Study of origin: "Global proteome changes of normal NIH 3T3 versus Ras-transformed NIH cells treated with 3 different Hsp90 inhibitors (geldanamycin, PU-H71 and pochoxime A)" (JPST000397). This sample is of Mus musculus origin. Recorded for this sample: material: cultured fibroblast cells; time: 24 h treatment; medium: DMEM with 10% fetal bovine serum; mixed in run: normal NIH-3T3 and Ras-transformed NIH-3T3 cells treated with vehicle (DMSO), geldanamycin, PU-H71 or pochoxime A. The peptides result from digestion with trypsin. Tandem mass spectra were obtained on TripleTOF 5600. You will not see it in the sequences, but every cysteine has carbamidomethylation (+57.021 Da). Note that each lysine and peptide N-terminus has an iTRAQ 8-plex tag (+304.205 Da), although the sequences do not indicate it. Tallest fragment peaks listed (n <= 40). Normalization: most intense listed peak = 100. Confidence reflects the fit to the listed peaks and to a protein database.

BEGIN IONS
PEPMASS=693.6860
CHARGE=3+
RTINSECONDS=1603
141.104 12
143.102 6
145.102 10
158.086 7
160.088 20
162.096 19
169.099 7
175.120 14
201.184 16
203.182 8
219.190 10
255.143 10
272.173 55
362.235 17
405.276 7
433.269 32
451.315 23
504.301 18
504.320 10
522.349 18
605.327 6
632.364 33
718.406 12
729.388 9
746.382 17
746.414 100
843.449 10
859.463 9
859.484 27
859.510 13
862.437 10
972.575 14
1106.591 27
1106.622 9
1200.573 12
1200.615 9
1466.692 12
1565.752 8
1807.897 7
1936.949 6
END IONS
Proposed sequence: GMETRPMETEVLEPR (99%)
Modifications: only the fixed ones; Precursor error: -3.9 ppm; Intensity explained: 24%; Cleavages seen: 8 of 14; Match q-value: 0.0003; From protein: Cleavage stimulation factor subunit 2 tau variant (Cstf2t, Q8C7E9); Location: 427-441
Marked peaks: 175.12 (y1+), 272.17 (y2+), 843.45 (y7+), 1200.57 (y10+), 729.39 (y12++), 362.24 (b1+), 1466.69 (b10+), 1565.75 (b11+), 1807.90 (b13+), 255.14 (y2-NH3+), 862.44 (b5-NH3+)